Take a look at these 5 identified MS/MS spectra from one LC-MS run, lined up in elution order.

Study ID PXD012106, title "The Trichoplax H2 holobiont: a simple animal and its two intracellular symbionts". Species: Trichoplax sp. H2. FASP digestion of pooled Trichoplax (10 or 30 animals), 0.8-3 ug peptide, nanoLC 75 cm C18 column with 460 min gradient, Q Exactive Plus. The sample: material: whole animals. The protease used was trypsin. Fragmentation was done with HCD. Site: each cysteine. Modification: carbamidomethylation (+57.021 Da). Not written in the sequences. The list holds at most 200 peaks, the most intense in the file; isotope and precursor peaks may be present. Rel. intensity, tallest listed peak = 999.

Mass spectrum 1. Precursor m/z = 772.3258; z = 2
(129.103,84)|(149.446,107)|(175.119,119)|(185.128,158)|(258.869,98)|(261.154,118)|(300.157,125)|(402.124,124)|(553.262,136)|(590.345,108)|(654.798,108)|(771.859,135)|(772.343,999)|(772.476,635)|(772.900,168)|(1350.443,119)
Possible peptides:
#1 LADCSNQSDTYNR | 90%
Fragment annotation: 175.119 = y_1; 185.128 = b_2; 300.157 = b_3; 553.262 = y_4

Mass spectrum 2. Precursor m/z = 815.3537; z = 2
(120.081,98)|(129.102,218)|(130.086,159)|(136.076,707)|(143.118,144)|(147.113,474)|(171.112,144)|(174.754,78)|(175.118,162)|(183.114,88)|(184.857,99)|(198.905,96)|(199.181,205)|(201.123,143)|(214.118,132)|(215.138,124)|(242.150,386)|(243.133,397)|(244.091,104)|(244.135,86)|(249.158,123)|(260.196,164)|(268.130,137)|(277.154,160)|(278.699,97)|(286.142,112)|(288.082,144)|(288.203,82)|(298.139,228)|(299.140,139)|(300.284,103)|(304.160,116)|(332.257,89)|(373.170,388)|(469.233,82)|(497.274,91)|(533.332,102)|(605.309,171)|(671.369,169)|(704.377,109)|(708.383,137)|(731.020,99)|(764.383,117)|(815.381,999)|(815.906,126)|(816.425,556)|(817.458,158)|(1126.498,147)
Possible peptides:
#1 DSLGMSDDEM[Oxidation]SSVLK | 90%
Fragment annotation: 129.102 = y_1-H2O; 130.086 = y_1-NH3; 147.113 = y_1; 260.196 = y_2; 298.139 = b_3-H2O; 373.170 = b_4; 533.332 = y_5; 1126.498 = y_10

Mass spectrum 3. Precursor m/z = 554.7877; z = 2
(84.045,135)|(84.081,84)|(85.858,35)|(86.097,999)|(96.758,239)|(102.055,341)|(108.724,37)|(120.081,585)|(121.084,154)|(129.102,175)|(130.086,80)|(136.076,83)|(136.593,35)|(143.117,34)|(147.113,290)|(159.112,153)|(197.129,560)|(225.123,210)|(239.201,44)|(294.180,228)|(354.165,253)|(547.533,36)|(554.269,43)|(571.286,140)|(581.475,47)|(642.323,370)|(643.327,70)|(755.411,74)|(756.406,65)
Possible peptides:
#1 [Gln->pyro-Glu]-QLELANYFK | 99%
Fragment annotation: 84.045 = a_1; 84.081 = immonium K-NH3; 86.097 = immonium L/I; 102.055 = immonium E; 120.081 = immonium F; 121.084 = immonium F iso1; 129.102 = y_1-H2O; 130.086 = y_1-NH3; 136.076 = immonium Y; 147.113 = y_1; 197.129 = a_2; 225.123 = b_2; 294.180 = y_2; 354.165 = b_3; 571.286 = y_4; 642.323 = y_5; 643.327 = y_5 iso1; 755.411 = y_6

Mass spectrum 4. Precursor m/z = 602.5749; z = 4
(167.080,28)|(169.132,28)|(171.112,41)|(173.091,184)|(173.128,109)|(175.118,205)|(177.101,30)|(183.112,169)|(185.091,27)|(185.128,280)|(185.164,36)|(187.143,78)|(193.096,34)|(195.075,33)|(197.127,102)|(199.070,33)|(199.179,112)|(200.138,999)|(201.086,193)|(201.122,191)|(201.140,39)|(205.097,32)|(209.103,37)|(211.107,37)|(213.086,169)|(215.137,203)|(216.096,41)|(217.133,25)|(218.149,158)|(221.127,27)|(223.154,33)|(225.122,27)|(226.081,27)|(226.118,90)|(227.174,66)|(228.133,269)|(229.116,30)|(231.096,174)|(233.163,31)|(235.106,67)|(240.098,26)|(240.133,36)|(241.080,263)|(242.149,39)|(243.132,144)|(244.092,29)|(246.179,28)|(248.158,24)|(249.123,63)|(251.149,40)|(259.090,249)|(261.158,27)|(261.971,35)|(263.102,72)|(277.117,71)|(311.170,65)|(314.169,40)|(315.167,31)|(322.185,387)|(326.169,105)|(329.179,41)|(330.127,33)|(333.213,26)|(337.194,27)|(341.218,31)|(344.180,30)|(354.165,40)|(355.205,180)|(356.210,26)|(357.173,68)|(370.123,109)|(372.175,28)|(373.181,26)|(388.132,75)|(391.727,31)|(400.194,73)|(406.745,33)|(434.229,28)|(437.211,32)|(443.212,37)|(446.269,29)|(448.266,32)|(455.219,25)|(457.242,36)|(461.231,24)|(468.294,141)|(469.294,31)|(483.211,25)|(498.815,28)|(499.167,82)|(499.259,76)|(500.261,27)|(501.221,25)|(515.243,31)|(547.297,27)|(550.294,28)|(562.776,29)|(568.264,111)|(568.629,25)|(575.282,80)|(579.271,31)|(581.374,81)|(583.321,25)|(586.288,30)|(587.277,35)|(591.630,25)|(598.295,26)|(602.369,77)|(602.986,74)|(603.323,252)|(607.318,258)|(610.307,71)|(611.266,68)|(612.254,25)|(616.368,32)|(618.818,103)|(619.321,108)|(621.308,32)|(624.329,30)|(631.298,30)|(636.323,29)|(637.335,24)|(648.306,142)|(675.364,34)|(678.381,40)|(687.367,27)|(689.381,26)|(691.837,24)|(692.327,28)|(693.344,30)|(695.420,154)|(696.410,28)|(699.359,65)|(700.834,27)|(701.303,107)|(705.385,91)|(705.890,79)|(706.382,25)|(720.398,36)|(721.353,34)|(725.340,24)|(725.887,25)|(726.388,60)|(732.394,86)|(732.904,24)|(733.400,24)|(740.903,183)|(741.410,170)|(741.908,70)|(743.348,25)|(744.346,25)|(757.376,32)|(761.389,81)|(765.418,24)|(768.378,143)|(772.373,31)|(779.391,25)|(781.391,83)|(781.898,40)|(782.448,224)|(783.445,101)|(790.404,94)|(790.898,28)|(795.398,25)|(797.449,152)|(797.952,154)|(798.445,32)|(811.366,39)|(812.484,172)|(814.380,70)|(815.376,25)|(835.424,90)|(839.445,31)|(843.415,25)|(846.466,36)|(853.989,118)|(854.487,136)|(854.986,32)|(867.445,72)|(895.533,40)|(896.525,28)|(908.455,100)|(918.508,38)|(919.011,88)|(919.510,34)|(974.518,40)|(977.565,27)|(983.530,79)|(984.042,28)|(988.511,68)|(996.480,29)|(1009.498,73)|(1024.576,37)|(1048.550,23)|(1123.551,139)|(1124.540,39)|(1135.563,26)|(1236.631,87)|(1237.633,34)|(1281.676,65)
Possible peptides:
#1 IAEEEELIAKEQELSNLLHAK | 99%
Fragment annotation: 185.128 = b_2; 200.138 = y_2-H2O; 201.122 = y_2-NH3; 201.140 = y_2-H2O iso1; 218.149 = y_2; 311.170 = int AKE-H2O; 314.169 = b_3; 315.167 = int LSN; 322.185 = int LHA; 329.179 = int AKE; 330.127 = int AEE; 337.194 = y_3-H2O; 341.218 = int NLL; 354.165 = int EEL-H2O; 355.205 = y_3; 356.210 = y_3 iso1; 370.123 = int EEE-H2O; 372.175 = int EEL; 388.132 = int EEE; 391.727 = y_7²⁺; 443.212 = b_4; 448.266 = y_8²⁺; 468.294 = y_4; 469.294 = y_4 iso1; 515.243 = int KEQE; 581.374 = y_5; 619.321 = b_11-H2O²⁺; 695.420 = y_6; 701.303 = b_6; 705.385 = y_12²⁺; 705.890 = y_12²⁺ iso1; 732.394 = y_13-NH3²⁺; 740.903 = y_13²⁺; 741.410 = y_13²⁺ iso1; 741.908 = y_13²⁺ iso2; 765.418 = y_7-NH3; 782.448 = y_7; 783.445 = y_7 iso1; 797.449 = y_14²⁺; 797.952 = y_14²⁺ iso1; 814.380 = b_7; 815.376 = b_7 iso1; 853.989 = y_15²⁺; 854.487 = y_15²⁺ iso1; 854.986 = y_15²⁺ iso2; 895.533 = y_8; 918.508 = y_16²⁺; 974.518 = y_17-NH3²⁺; 1024.576 = y_9; 1281.676 = y_11

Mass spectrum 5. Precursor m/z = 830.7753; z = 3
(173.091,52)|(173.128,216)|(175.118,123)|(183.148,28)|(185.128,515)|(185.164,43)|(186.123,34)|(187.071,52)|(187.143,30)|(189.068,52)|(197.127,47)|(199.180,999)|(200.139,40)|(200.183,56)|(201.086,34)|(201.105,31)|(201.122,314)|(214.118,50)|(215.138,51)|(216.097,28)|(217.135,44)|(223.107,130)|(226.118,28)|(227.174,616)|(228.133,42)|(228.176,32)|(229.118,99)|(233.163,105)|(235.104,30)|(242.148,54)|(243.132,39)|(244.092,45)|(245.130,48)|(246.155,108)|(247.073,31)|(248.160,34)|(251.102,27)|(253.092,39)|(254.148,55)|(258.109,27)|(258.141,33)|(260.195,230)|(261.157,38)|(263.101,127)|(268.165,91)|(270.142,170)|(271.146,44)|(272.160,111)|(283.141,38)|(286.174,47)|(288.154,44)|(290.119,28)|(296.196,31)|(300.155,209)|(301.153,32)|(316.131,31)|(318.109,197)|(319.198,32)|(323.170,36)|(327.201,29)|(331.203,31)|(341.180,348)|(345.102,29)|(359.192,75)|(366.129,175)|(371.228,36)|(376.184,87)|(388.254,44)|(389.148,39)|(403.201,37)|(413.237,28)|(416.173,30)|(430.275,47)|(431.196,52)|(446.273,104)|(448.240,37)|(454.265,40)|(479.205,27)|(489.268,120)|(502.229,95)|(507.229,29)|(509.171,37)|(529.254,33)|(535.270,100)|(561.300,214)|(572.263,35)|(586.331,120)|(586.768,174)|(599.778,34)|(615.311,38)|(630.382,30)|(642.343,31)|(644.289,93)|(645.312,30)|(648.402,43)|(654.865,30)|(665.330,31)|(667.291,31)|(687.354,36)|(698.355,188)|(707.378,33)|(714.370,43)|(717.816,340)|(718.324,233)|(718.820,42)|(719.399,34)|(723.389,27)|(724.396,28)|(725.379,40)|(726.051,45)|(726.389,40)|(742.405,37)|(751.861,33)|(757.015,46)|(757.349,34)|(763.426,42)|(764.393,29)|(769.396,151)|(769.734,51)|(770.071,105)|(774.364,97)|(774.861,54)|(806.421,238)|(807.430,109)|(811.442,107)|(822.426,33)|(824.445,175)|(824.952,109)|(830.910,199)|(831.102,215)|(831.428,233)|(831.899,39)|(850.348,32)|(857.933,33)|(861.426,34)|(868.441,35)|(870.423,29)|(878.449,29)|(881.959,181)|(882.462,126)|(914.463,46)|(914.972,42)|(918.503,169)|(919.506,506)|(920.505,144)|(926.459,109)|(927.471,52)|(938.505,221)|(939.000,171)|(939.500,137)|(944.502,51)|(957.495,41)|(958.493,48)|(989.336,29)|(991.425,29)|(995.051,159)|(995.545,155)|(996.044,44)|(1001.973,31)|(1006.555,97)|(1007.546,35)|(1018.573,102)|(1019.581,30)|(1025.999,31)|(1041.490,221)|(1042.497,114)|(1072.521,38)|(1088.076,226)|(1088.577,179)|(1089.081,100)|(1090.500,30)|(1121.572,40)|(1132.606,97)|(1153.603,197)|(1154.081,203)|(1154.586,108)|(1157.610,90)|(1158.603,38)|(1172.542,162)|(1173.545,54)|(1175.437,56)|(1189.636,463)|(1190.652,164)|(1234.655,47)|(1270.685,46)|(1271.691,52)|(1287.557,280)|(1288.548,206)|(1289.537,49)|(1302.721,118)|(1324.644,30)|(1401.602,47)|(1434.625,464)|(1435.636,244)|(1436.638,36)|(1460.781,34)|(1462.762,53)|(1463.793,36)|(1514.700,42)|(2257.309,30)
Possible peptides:
#1 ALMGEIIDGKDLLDKDDFLQLK | 99%
Fragment annotation: 185.128 = b_2; 260.195 = y_2; 371.228 = y_3-NH3; 388.254 = y_3; 502.229 = b_5; 561.300 = y_9²⁺; 615.311 = b_6; 648.402 = y_5; 723.389 = y_12-NH3²⁺; 763.426 = y_6; 769.396 = y_20³⁺; 769.734 = y_20³⁺ iso1; 770.071 = y_20³⁺ iso2; 824.445 = y_14²⁺; 824.952 = y_14²⁺ iso1; 861.426 = y_7-NH3; 878.449 = y_7; 881.959 = y_15²⁺; 882.462 = y_15²⁺ iso1; 938.505 = y_16²⁺; 939.000 = y_16²⁺ iso1; 939.500 = y_16²⁺ iso2; 995.051 = y_17²⁺; 995.545 = y_17²⁺ iso1; 996.044 = y_17²⁺ iso2; 1006.555 = y_8; 1088.076 = y_19²⁺; 1088.577 = y_19²⁺ iso1; 1089.081 = y_19²⁺ iso2; 1121.572 = y_9; 1153.603 = y_20²⁺; 1234.655 = y_10; 1462.762 = y_12